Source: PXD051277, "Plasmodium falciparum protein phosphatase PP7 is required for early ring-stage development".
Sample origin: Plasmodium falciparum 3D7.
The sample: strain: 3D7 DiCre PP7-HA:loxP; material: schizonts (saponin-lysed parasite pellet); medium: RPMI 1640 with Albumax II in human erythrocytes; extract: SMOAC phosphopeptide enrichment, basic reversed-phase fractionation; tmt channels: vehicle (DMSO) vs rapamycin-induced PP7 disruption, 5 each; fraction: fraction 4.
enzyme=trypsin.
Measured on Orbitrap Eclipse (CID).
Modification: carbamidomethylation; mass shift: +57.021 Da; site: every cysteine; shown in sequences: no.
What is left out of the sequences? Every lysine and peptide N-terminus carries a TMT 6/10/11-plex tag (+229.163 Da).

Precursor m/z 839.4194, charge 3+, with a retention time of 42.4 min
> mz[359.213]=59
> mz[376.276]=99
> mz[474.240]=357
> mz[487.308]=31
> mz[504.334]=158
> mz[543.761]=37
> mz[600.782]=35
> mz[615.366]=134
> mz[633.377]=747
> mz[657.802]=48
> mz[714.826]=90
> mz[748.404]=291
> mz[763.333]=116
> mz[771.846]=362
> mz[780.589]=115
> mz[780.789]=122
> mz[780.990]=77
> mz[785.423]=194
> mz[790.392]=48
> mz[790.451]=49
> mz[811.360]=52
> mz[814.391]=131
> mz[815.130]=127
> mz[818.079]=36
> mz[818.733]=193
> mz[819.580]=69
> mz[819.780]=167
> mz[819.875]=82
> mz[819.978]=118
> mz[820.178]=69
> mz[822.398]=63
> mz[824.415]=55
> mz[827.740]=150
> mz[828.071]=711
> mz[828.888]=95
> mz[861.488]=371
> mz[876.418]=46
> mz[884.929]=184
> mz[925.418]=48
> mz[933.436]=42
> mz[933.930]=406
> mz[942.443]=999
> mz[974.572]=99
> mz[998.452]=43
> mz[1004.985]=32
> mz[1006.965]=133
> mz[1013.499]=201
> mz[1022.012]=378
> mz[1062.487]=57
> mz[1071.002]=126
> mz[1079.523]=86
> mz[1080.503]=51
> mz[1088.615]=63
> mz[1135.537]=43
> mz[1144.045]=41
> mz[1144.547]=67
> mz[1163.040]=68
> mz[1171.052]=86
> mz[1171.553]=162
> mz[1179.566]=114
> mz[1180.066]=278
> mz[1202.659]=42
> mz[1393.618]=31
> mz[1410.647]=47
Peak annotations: 376.276 is y1 +K; 504.334 is y2 +Q; 633.377 is y3 +E; 748.404 is y4 +D; 861.488 is y5 +L; 974.572 is y6 +I; 1088.615 is y7 +N; 1202.659 is y8 +N; 1022.012 is y15++; 1079.523 is y16++ +D; 359.213 is b1 +E; 474.240 is b2 +D; 543.761 is b7++; 600.782 is b8++ +N; 657.802 is b9++ +N; 714.826 is b10++ +N; 771.846 is b11++ +N; 884.929 is b13++ +IL; 942.443 is b14++ +D; 1006.965 is b15++ +E; 1071.002 is b16++ +Q; 487.308 is y2-NH3; 615.366 is y3-H2O; 1013.499 is y15-NH3++; 763.333 is b11-NH3++; 819.875 is b12-NH3++; 876.418 is b13-NH3++; 933.436 is b14-H2O++; 933.930 is b14-NH3++; 998.452 is b15-NH3++; 1062.487 is b16-NH3++
Possible identities: {"EDNNRNNNNNNILDEQK": "99%"}
Modified residues: only the fixed ones
Formula: C95[13C]8H168N32[15N]2O39
Theoretical neutral mass: 2515.2417 Da
Intensity explained: 62%
Bonds covered: 12 of 16
From protein: histone acetyltransferase (PF3D7_0416400, C0H4A7)
Position in protein: 958-974
Organism: Plasmodium falciparum